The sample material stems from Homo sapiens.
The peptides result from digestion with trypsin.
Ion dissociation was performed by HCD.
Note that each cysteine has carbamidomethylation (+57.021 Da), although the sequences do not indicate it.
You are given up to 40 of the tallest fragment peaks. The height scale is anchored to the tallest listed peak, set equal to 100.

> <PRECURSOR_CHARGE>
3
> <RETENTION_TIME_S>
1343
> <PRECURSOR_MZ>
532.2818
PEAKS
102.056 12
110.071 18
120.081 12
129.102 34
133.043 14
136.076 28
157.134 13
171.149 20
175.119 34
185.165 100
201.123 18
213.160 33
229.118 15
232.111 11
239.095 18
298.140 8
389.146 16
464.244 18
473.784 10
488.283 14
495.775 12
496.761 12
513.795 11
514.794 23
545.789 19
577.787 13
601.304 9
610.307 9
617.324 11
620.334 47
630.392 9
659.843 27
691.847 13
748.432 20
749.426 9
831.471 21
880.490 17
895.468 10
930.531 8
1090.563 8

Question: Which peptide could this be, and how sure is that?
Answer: LVVECVM[Oxidation]KGVTSTR - 99%

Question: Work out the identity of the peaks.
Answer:
* 175.119 = y(1)
* 464.244 = y(4)
* 620.334 = y(6)
* 748.432 = y(7)
* 895.468 = y(8)
* 577.787 = y(10)^2+
* 691.847 = y(12)^2+
* 213.160 = b(2)
* 601.304 = b(5)
* 831.471 = y(8)-CH4SO
* 1090.563 = y(10)-CH4SO
* 545.789 = y(10)-CH4SO^2+
* 659.843 = y(12)-CH4SO^2+
* 185.165 = a(2)
* 389.146 = int VEC
* 102.056 = imm E
* 133.043 = imm C(cam)

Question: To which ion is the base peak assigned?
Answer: The peak at m/z 185.165 is the ion a(2), which here means the first 2 residues (LV), charge 1+, minus CO.

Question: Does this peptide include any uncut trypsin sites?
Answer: Yes: after K8 (1 in all).